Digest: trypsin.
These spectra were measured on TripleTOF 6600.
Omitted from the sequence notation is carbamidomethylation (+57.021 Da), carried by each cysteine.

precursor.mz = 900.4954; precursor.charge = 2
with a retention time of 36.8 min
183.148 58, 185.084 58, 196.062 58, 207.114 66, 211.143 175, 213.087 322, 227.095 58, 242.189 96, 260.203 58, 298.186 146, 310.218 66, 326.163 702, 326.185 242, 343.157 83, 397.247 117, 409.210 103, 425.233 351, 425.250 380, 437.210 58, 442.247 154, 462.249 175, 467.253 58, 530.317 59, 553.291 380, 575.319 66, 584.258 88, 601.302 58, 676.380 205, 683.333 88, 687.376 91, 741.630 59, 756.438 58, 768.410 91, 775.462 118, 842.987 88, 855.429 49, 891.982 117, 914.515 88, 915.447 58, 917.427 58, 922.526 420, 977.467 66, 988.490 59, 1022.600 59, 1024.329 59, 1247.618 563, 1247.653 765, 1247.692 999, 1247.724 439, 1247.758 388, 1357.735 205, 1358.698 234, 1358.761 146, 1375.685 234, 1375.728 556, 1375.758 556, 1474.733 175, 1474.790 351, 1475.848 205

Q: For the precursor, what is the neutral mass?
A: Subtract 1.00728 from the m/z and multiply the result by 2: 1798.976 Da.

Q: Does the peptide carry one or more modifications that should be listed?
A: None to report.

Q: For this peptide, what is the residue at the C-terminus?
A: Lysine, K.

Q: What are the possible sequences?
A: DPIVQPEVFVTLSDLK (firm)

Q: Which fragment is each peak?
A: y11 1247.692, b3 326.163, y12 1375.758, y8 922.526, b5 553.291, b4 425.233, y13 1474.790, b2 213.087, y12-NH3 1358.698, y12-H2O 1357.735, y6 676.380, internal PI 211.143, y4 462.249, a3 298.186, y12-H2O 13C 1358.761, y7 775.462, parent-NH3^2 891.982, a4 397.247, y2-H2O 242.189, y15^2 842.987, y5 575.319, internal PI-CO 183.148, a2 185.084, y2 260.203